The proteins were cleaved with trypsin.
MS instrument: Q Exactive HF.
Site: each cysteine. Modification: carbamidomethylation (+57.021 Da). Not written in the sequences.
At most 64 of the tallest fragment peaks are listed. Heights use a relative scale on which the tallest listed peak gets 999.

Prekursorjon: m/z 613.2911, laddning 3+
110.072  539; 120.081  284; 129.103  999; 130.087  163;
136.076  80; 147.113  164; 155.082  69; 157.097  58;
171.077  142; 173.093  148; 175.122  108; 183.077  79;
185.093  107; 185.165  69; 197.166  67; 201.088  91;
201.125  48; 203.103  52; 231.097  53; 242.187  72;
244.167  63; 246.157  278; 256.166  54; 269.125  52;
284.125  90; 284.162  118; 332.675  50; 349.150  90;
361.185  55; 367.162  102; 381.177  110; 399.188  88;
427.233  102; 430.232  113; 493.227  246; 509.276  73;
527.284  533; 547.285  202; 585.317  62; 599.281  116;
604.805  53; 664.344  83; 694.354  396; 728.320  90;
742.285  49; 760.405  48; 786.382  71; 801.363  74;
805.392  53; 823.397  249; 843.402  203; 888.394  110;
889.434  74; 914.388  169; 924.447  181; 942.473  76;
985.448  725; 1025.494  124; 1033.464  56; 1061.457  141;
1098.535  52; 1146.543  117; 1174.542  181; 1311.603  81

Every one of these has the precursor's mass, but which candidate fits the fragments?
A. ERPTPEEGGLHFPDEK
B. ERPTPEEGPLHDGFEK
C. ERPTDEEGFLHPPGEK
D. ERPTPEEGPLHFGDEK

Candidate C. In terms of matched b and y ions, the counts are 2 for A, 2 for B, 11 for C and 2 for D.

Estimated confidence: good
Identified fragments:
- 110.072: imm H
- 120.081: imm F
- 129.103: y1-H2O
- 130.087: y1-NH3
- 147.113: y1
- 269.125: b2-NH3
- 284.125: int. PGE
- 332.675: y6++
- 381.177: int. PPGE
- 430.232: y4
- 509.276: y5-H2O
- 527.284: y5
- 599.281: b5
- 664.344: y6
- 728.320: b6
- 760.405: y7-NH3
- 914.388: b8
- 1033.464: a9
- 1061.457: b9
- 1146.543: a10
- 1174.542: b10
- 1311.603: b11